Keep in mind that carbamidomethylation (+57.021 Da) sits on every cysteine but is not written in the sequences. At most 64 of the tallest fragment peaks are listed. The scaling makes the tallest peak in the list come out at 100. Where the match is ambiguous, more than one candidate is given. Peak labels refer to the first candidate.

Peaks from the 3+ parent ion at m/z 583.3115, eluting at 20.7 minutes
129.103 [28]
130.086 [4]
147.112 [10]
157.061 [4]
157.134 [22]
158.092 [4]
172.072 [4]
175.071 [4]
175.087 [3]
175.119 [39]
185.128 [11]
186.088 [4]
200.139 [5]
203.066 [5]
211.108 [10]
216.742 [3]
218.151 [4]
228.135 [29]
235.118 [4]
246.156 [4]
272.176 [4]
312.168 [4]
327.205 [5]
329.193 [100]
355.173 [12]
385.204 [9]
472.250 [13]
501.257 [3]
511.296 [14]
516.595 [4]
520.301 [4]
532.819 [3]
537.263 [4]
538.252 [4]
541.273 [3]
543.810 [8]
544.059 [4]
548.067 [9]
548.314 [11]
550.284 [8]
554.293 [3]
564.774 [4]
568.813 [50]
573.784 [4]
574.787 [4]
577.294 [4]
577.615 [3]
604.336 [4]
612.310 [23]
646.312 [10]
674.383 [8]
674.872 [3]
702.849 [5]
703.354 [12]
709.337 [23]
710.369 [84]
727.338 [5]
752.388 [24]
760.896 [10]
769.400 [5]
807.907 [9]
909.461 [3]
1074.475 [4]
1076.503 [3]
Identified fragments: 158.09 y1-NH3+ | 175.12 y1+ | 200.14 a2+ | 211.11 b2-NH3+ | 228.14 b2+ | 312.17 y3-NH3+ | 327.21 b3+ | 329.19 y3+ | 511.30 b9++ | 541.27 y5+ | 568.81 b10++ | 604.34 b11++ | 612.31 y6+ | 646.31 y12-NH3++ | 702.85 y13-NH3++ | 710.37 b13++ | 727.34 y7+ | 752.39 y14-NH3++ | 760.90 y14++
Peptide call: VQVLGRPRDDAPDGPR
Probability correct: 0.99
Not ruled out: -
Mods: none | Theoretical neutral mass: 1746.9125 Da | Error: +0.1 ppm | Backbone bonds with an ion: 7 of 15 | Observed mass: 1746.913 Da

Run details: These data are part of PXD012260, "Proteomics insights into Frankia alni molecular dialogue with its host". Sample source (organism): Frankia alni ACN14a. Recorded for this sample: strain: ACN14a. Protein cleavage by trypsin. These spectra were measured on Q Exactive.